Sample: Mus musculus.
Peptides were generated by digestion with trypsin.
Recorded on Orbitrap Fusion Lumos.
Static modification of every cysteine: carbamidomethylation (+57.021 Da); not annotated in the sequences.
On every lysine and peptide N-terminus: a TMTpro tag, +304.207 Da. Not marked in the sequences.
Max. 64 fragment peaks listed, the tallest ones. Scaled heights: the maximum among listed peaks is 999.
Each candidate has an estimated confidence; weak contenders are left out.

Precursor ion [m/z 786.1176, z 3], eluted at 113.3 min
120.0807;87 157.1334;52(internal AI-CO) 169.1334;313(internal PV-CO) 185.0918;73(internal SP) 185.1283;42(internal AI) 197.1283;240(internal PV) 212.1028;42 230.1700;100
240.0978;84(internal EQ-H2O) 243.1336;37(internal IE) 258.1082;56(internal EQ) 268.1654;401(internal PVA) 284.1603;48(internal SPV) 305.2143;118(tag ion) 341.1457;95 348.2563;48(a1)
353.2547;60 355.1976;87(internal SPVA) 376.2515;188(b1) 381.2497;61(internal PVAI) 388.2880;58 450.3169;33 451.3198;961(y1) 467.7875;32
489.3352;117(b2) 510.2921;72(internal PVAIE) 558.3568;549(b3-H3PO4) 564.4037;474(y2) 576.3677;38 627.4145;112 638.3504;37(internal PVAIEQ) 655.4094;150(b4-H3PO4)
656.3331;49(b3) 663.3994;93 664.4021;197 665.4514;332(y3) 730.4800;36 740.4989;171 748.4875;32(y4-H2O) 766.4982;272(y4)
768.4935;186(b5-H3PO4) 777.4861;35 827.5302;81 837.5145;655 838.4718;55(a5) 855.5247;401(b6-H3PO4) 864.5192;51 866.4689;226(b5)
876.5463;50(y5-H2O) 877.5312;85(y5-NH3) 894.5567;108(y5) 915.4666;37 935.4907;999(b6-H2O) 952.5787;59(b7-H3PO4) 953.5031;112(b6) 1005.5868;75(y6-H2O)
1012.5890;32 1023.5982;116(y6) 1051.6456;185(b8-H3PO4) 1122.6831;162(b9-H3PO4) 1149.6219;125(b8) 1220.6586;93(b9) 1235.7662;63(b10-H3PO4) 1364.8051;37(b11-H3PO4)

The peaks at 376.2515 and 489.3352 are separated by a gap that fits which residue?
With a residue mass of 113.0841, leucine or isoleucine (L/I) matches the gap of 113.0837.

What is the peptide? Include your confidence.
ALS[+79.9663]PLSPVAIEQTTLK, probability 99%